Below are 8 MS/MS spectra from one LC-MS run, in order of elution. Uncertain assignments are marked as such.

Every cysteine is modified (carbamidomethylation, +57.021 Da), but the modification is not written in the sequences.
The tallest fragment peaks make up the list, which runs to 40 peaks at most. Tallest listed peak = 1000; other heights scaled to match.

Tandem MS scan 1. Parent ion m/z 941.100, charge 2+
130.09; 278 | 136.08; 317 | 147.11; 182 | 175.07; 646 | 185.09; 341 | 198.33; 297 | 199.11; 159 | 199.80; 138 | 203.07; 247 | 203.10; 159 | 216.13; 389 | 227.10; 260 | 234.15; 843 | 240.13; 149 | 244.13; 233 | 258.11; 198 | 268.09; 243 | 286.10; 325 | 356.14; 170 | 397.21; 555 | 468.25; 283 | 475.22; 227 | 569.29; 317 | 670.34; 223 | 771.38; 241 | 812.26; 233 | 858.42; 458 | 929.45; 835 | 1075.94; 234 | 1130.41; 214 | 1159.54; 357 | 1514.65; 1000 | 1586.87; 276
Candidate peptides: no confident match

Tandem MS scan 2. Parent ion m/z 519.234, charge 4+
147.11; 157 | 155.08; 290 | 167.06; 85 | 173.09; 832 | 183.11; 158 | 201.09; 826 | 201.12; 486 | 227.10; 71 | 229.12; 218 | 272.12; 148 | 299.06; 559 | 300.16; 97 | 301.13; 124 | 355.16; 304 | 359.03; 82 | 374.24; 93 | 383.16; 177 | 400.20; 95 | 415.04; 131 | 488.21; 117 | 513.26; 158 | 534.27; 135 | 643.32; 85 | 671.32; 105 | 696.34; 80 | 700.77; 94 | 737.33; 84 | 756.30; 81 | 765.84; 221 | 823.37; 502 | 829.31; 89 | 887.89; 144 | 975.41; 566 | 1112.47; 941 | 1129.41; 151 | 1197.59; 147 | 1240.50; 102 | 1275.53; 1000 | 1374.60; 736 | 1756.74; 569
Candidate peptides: unknown

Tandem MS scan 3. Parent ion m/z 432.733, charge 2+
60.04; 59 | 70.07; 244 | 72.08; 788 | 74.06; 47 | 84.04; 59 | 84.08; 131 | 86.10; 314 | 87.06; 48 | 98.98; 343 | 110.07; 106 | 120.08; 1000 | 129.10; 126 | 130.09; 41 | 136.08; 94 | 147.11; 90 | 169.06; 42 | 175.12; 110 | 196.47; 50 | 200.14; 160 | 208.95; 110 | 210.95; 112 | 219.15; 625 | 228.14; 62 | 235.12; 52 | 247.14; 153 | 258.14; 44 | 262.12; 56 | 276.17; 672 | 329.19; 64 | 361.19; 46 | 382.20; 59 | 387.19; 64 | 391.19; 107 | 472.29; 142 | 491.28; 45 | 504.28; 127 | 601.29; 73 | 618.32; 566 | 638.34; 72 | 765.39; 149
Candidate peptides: {"FVNLESR": "60%", "none of these": "40%"}
Peak identities:
120.08 → F immonium
72.08 → V immonium
219.15 → a2
618.32 → y5
86.10 → L/I immonium
200.14 → internal-NL-CO
247.14 → b2
504.28 → y4
175.12 → y1
391.19 → y3
601.29 → y5-NH3
228.14 → internal-NL
84.04 → E-H2O immonium
60.04 → S immonium
87.06 → N immonium
361.19 → b3

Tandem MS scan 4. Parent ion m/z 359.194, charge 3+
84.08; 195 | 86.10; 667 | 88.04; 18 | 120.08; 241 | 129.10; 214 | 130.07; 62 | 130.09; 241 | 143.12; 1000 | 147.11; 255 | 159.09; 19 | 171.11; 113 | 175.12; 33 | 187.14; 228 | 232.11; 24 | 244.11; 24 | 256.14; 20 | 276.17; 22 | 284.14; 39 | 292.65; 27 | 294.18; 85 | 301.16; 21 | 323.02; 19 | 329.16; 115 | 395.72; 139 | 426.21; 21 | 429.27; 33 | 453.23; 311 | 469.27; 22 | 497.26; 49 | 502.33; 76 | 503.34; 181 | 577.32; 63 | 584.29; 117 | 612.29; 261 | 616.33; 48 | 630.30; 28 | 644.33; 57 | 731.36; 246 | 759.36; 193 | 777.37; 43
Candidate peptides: no reliable match

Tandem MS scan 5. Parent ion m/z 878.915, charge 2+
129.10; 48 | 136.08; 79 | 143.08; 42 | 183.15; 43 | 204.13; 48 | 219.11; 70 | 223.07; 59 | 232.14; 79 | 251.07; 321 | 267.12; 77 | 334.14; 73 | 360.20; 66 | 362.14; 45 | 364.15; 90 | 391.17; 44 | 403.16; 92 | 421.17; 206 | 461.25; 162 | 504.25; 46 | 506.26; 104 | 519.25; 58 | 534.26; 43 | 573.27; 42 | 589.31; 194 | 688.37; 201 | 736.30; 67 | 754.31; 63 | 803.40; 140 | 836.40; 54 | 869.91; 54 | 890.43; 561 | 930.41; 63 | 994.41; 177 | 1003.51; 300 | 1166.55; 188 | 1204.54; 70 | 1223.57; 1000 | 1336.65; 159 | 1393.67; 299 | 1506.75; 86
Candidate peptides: unidentified

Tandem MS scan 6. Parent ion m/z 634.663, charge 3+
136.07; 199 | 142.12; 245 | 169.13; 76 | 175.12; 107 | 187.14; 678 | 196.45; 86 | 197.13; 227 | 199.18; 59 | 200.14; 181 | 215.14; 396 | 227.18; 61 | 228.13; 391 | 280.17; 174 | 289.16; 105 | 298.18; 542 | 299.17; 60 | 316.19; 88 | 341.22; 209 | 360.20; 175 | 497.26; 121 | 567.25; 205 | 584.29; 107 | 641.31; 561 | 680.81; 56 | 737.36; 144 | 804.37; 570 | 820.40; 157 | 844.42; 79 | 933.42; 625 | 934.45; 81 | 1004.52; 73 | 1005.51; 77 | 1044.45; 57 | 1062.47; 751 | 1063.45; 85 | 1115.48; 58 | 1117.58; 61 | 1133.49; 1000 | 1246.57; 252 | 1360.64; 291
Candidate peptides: none found

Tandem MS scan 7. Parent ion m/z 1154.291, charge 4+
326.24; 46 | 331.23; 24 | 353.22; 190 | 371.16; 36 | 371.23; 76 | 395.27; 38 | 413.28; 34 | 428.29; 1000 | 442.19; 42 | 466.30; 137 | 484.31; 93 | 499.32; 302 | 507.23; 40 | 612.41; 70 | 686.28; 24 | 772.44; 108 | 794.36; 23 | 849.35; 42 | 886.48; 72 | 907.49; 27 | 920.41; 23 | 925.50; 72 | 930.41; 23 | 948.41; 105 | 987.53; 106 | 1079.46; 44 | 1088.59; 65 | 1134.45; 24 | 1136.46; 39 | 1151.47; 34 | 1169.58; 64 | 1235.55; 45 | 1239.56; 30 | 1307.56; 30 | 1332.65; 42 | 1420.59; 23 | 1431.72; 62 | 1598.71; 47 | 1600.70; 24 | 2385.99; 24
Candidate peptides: no confident match

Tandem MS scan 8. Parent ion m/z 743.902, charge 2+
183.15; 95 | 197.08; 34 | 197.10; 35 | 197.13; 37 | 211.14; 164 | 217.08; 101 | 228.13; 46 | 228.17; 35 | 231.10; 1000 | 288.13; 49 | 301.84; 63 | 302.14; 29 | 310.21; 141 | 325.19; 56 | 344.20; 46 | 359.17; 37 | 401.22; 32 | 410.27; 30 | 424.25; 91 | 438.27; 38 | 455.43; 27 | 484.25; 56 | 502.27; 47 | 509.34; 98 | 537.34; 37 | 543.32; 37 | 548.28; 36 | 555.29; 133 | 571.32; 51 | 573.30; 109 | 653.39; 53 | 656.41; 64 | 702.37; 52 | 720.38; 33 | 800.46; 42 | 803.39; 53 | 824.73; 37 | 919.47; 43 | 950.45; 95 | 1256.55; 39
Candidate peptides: none found

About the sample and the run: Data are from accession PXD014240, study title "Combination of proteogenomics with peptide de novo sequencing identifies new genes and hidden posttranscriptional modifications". Taxon: Sordaria macrospora. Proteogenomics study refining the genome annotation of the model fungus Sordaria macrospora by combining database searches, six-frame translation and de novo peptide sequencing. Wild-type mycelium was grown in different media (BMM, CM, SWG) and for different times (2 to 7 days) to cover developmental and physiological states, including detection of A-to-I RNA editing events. Sample conditions: strain: R19027 (wild type); genotype: wild type; genome: PRJNA391581; material: mycelium; time: 7 days; medium: BMM liquid medium; method: trypsin digestion, pH 8. Protein digestion was performed with trypsin.